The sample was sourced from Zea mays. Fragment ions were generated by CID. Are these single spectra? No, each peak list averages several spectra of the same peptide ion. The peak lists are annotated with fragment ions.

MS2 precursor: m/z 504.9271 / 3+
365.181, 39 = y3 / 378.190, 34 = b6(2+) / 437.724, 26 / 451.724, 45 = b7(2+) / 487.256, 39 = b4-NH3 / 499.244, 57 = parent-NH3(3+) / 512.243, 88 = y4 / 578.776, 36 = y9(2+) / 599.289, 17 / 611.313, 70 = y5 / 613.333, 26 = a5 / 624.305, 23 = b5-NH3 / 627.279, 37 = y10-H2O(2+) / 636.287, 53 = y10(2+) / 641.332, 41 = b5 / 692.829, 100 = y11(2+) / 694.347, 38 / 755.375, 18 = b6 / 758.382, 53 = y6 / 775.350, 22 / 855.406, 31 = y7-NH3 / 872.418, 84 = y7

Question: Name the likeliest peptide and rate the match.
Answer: KLDFHNFVFSMK
Confidence in the match: 99%